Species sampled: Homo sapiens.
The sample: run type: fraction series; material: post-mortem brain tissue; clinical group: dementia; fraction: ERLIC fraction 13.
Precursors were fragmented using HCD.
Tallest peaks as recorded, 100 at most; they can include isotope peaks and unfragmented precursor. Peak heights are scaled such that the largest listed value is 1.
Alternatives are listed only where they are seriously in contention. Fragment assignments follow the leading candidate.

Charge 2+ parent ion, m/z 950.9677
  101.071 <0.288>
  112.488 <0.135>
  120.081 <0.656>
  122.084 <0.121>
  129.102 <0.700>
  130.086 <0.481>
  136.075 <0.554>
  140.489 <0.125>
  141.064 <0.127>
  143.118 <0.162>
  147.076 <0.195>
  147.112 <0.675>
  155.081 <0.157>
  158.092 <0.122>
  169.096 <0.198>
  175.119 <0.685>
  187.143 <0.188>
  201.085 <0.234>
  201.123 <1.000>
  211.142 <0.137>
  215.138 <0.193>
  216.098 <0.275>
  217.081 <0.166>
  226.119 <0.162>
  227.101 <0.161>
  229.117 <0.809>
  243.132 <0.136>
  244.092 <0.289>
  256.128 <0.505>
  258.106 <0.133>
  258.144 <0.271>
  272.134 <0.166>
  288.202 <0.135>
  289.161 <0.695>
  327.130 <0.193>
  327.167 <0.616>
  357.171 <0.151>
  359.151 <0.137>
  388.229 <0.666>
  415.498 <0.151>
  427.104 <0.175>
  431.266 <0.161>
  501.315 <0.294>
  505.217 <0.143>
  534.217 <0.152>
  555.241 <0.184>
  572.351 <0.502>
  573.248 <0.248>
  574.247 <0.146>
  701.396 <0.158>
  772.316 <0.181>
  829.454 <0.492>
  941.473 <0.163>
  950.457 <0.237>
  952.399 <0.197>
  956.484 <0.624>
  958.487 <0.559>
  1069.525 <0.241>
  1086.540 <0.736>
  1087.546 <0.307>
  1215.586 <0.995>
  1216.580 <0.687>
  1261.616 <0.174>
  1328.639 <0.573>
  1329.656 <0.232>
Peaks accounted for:
175.119  y1
289.161  y2
388.229  y3
501.315  y4
572.351  y5
701.396  y6
829.454  y7
958.487  y8
1086.540  y9
1215.586  y10
229.117  b2
573.248  b5
158.092  y1-NH3
272.134  y2-NH3
941.473  y8-NH3
1069.525  y9-NH3
555.241  b5-H2O
201.123  a2
187.143  int(TL-CO)
201.085  int(EA)
215.138  int(TL)
216.098  int(NT)
243.132  int(LE)
244.092  int(EN)
258.106  int(EQ)
101.071  Imm-Q
574.247  b5 isotope
1087.546  y9 isotope
1216.580  y10 isotope
What it could be: {"DLENTLEQEQEALVNR": "almost certain"}
Modifications: none
Formula: C78H129N23O32
Theoretical neutral mass: 1899.9174 Da
Precursor error: +1.8 ppm
Protein: Coiled-coil domain-containing protein 6 (CCDC6, Q16204)
Position in protein: 201-216
Species: Homo sapiens